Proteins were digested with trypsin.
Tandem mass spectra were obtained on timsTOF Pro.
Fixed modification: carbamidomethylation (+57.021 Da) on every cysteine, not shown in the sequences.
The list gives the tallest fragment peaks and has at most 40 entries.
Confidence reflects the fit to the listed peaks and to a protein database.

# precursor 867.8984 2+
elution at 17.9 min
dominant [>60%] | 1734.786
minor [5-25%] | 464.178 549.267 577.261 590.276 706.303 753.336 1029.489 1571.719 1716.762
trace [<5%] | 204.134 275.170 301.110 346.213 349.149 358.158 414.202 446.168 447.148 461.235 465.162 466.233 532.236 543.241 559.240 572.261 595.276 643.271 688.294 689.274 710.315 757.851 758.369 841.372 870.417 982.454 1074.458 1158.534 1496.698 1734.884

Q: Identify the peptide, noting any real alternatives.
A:
#1 YGQDLEYLYEDAAGK (confidence 99%)

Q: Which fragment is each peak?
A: 204.13 y2; 275.17 y3; 346.21 y4; 461.24 y5; 590.28 y6; 753.34 y7; 1029.49 y9; 1158.53 y10; 757.85 y13++; 1571.72 y14; 349.15 b3; 464.18 b4; 577.26 b5; 706.30 b6; 982.45 b8; 572.26 y6-H2O; 1496.70 y13-H2O; 446.17 b4-H2O; 447.15 b4-NH3; 688.29 b6-H2O; 689.27 b6-NH3; 549.27 a5; 1734.79 precursor; 358.16 int(DLE)

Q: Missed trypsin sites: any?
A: There are none.

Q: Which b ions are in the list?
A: b3, b4, b5, b6 and b8.

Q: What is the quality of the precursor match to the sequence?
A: m/z (calc) = 867.8965; error = +2.2 ppm.

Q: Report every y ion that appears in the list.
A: y2, y3, y4, y5, y6, y7, y9, y10, y13 and y14.